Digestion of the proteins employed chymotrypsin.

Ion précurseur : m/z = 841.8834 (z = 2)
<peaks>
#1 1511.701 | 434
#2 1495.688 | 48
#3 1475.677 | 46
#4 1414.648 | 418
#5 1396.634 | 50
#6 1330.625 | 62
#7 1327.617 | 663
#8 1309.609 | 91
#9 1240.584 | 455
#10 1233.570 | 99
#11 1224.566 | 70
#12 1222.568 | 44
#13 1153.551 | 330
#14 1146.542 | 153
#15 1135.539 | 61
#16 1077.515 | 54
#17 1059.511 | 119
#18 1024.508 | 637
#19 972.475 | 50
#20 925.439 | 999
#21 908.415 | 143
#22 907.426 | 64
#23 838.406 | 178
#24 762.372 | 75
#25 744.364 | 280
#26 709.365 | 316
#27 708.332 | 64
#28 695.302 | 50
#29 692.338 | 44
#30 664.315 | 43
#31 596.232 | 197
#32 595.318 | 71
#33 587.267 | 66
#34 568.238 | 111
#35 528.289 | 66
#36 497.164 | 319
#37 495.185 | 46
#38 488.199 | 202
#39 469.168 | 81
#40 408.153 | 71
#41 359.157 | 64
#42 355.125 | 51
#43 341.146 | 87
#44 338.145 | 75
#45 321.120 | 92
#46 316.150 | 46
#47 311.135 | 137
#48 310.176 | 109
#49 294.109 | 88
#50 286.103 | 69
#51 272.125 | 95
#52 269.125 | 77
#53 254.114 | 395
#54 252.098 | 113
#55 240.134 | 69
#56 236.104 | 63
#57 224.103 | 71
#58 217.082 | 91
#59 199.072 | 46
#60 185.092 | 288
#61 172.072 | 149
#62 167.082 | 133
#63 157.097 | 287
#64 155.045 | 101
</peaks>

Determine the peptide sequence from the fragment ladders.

In neutral form, the 2+ precursor at m/z 841.8834 has a mass of 1681.752 Da.

y ladder (C-terminus first), start = water + proton (19.018):
y2 310.176: +291.158 = a gap that could be K + Y
y4 595.318: +285.142 = a gap that could be E + R, or V + W
y5 709.365: +114.047 = N
y6 838.406: +129.041 = E
y7 925.439: +87.033 = S
y8 1024.508: +99.069 = V
y9 1153.551: +129.043 = E
y10 1240.584: +87.033 = S
y11 1327.617: +87.033 = S
y12 1414.648: +87.031 = S
y13 1511.701: +97.053 = P
Remainder from the last y ion to MH+: 171.06 = a gap that could be G + N

b series, N-terminal end first, starting from the mass of a proton (1.007):
b2 172.072: +171.065 = a gap that could be G + N
b3 269.125: +97.053 = P

From these steps alone: [171.065 Da]PSSSEVSEN[285.142 Da][291.158 Da].

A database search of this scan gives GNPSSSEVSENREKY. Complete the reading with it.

GN weighs 171.064, for the gap of 171.065.
RE weighs 285.144, for the gap of 285.142.
KY weighs 291.158, for the gap of 291.158.
Its calculated mass is 1681.754 Da, and the precursor gives 1681.752.

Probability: 99%
Peak labels:
ion	m/z
b2-NH3	155.045
internal PS-CO	157.097
internal PS-H2O	167.082
b2	172.072
internal PS	185.092
internal SE-H2O	199.072
internal SE	217.082
b3-NH3	252.098
internal PSS-H2O	254.114
b3	269.125
internal PSS	272.125
y2	310.176
internal SEV	316.150
b4-H2O	338.145
internal PSSS	359.157
internal PSSSE	488.199
internal NREK	528.289
internal PSSSEV	587.267
y4	595.318
y11++	664.315
y5-NH3	692.338
y5	709.365
y6	838.406
y7-H2O	907.426
y7-NH3	908.415
y7	925.439
y8	1024.508
y9-H2O	1135.539
y9	1153.551
y10-H2O	1222.568
y10	1240.584
y11-H2O	1309.609
y11	1327.617
y12-H2O	1396.634
y12	1414.648
y13	1511.701